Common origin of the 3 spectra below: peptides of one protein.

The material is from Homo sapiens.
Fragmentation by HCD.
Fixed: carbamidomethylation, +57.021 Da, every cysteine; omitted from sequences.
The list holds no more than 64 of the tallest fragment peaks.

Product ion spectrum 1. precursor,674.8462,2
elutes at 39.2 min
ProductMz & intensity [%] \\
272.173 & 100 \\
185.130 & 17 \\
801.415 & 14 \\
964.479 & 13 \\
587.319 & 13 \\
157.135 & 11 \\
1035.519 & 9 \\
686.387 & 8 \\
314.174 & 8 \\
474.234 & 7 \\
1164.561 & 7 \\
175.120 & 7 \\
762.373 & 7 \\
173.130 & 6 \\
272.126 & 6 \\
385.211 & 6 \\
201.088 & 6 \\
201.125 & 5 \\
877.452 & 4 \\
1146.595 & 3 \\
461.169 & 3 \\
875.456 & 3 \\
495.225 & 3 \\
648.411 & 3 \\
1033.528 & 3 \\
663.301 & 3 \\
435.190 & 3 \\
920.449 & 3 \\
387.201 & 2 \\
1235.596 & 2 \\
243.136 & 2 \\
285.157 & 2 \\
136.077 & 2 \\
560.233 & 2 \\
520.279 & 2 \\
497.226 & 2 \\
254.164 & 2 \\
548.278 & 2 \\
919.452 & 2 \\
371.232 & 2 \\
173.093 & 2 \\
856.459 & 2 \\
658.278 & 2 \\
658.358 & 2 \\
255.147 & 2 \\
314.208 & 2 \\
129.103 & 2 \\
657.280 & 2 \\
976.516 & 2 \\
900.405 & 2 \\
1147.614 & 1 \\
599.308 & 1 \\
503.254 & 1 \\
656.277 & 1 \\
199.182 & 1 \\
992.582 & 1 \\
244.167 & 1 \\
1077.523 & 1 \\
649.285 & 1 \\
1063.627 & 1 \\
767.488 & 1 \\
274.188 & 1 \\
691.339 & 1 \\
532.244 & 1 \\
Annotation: 175.12 y1, 272.17 y2, 387.20 y3, 474.23 y4, 587.32 y5, 686.39 y6, 801.42 y7, 964.48 y8, 1035.52 y9, 1164.56 y10, 1235.60 y11, 185.13 b2, 314.17 b3, 385.21 b4, 548.28 b5, 663.30 b6, 762.37 b7, 875.46 b8, 1077.52 b10, 254.16 y2-H2O, 255.15 y2-NH3, 157.14 a2, 520.28 a5, 173.09 int(AE-CO), 173.13 int(LS-CO), 201.09 int(AE), 201.13 int(LS), 272.13 int(AEA), 435.19 int(AEAY), 136.08 imm Y
Interpretation: IAEAYDVLSDPR
ID confidence: confident, 99%
Could also be: none found

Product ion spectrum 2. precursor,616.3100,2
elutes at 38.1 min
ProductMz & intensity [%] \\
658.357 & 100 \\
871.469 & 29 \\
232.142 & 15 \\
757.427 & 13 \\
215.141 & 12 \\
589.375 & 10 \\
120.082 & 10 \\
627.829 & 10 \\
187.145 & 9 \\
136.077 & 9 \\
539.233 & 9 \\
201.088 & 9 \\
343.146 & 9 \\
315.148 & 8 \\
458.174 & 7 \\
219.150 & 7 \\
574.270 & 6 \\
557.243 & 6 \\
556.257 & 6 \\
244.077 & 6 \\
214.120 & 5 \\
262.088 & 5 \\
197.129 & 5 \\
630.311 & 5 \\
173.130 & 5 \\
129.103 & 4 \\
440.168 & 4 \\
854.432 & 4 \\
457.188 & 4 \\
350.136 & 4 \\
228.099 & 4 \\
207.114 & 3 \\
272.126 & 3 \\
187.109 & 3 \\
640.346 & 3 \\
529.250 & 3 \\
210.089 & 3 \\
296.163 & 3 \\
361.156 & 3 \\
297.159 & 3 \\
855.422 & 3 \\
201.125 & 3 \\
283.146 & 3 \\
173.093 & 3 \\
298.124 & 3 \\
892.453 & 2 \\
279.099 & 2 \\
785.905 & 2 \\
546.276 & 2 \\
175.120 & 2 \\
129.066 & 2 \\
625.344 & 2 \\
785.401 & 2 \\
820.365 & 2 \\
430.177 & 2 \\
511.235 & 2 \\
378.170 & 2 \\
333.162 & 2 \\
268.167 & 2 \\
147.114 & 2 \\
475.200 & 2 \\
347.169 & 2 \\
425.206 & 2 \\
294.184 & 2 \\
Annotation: 175.12 y1, 232.14 y2, 347.17 y3, 658.36 y6, 757.43 y7, 871.47 y8, 262.09 b2, 361.16 b3, 475.20 b4, 574.27 b5, 640.35 y6-H2O, 244.08 b2-H2O, 343.15 b3-H2O, 457.19 b4-H2O, 458.17 b4-NH3, 556.26 b5-H2O, 557.24 b5-NH3, 333.16 a3, 546.28 a5, 173.13 int(TV-CO), 187.15 int(TL-CO), 197.13 int(VP), 201.13 int(TV), 214.12 int(VN), 215.14 int(TL)
Interpretation: CTVNVPTLDGR
ID confidence: confident, 99%
Could also be: none found

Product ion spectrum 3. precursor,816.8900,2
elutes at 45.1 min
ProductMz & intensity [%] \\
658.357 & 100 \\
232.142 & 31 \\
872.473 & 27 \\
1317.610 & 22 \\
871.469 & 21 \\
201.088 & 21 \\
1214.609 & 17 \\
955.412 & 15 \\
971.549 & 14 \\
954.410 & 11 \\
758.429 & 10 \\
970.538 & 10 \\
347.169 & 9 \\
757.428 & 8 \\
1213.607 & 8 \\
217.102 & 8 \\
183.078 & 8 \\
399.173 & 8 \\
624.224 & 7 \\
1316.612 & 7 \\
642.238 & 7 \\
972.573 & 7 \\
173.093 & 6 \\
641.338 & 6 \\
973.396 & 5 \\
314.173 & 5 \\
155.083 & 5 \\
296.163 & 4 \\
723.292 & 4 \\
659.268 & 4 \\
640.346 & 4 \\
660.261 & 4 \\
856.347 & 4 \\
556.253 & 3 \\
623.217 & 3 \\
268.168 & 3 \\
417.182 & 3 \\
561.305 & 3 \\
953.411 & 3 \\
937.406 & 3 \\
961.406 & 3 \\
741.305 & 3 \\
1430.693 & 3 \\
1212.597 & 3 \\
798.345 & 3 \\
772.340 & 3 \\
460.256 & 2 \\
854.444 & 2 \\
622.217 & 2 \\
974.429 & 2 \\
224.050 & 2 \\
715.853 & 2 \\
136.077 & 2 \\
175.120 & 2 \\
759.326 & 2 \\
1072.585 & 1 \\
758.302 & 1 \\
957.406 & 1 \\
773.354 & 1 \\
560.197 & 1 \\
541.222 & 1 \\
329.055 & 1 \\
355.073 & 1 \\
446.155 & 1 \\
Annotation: 175.12 y1, 232.14 y2, 347.17 y3, 460.26 y4, 561.31 y5, 658.36 y6, 757.43 y7, 871.47 y8, 970.54 y9, 640.35 y6-H2O, 854.44 y8-NH3, 1213.61 y11-H2O
Interpretation: ALCGCTVNVPTLDGR
ID confidence: fairly confident, 90%
Could also be: none found

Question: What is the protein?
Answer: DnaJ homolog subfamily B member 1 (DNAJB1, P25685).

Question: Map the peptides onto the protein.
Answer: IAEAYDVLSDPR (48-59), ALCGCTVNVPTLDGR (265-279), CTVNVPTLDGR (269-279).

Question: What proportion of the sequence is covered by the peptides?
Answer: Of 340 residues, they cover 27 (8%).